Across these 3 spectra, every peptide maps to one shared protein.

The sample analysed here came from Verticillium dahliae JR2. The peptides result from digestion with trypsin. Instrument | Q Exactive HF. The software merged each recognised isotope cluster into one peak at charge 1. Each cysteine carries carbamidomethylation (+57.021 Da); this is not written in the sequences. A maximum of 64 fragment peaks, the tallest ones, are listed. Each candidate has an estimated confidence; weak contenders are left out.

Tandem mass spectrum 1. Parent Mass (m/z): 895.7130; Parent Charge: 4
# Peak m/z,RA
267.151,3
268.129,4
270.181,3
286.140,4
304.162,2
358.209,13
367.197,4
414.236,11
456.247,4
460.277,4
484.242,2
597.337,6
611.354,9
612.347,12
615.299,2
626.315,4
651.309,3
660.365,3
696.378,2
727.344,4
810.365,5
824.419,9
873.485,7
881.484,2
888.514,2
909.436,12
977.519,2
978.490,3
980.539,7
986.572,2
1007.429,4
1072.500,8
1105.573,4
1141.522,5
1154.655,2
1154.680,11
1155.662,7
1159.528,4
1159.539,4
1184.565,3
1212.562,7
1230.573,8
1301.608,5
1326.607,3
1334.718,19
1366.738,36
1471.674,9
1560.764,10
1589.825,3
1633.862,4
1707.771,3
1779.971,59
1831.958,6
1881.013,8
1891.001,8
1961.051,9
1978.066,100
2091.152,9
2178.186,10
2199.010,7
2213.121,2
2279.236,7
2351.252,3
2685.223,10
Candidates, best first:
  FFKEEEVYSAATSLPTPTSKPDPAIYLHALEK	99%
Identified fragments:
267.151  a2
268.129  b4-NH3++
286.140  int. PTS
414.236  int. PTSK
456.247  y12+++
460.277  y4
484.242  int. PTPTS
597.337  y5
626.315  int. PTSKPD
651.309  b11++
810.365  b6
873.485  y7
881.484  y16-H2O++
909.436  b7
980.539  y18-H2O++
986.572  y8
1072.500  b8
1141.522  b9-H2O
1154.655  y10
1159.528  b9
1212.562  b10-H2O
1230.573  b10
1301.608  b11
1366.738  y12
1471.674  b13-H2O
1779.971  y16
1881.013  y17
1961.051  y18-NH3
1978.066  y18
2091.152  y19
2178.186  y20
2279.236  y21

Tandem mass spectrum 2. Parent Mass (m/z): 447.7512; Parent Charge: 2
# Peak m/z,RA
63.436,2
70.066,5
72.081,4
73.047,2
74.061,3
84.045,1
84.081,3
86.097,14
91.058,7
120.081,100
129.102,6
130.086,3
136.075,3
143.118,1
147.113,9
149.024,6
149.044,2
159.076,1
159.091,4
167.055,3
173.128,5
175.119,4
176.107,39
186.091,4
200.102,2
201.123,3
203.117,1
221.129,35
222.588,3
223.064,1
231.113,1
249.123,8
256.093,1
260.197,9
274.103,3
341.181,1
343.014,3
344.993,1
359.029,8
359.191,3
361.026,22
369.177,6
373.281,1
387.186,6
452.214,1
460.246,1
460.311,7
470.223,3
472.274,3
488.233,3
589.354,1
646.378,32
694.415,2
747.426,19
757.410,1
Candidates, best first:
  FTGESLIK	99%
Identified fragments:
74.061  T immonium
84.045  E-H2O immonium
84.081  K-NH3 immonium
86.097  L/I immonium
120.081  F immonium
129.102  y1-H2O
130.086  y1-NH3
147.113  y1
159.076  int. TG
173.128  int. SL-CO
201.123  int. SL
221.129  a2
231.113  b2-H2O
249.123  b2
256.093  int. GES-H2O
260.197  y2
274.103  int. GES
373.281  y3
387.186  int. GESL
460.311  y4
589.354  y5
646.378  y6
747.426  y7

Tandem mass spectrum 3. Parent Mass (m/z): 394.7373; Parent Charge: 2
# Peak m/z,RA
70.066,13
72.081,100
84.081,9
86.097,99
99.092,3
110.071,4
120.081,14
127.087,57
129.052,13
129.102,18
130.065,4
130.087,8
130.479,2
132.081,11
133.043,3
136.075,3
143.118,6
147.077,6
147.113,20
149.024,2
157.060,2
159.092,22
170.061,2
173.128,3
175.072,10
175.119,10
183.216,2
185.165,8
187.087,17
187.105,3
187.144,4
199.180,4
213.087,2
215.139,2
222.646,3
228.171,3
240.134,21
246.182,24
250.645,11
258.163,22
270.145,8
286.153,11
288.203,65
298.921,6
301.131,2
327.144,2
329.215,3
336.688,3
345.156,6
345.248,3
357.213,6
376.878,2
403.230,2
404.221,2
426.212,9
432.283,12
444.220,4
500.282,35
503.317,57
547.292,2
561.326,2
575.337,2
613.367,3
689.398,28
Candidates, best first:
  VWASVVK	99%
Identified fragments:
72.081  V immonium
84.081  K-NH3 immonium
129.102  y1-H2O
130.087  y1-NH3
147.113  y1
159.092  W immonium
228.171  y2-H2O
246.182  y2
258.163  a2
286.153  b2
327.144  int. WAS-H2O
336.688  y6-NH3++
345.156  int. WAS
345.248  y3
357.213  int. ASVV
426.212  b4-H2O
432.283  y4
444.220  b4
503.317  y5
689.398  y6

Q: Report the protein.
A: HAD-superfamily hydrolase (BJF96_g6066, A0A2J8D7C1).

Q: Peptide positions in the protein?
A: FTGESLIK (43-50), VWASVVK (128-134), FFKEEEVYSAATSLPTPTSKPDPAIYLHALEK (140-171).

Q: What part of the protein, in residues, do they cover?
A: Coverage by residue: 47 of 240 (20%).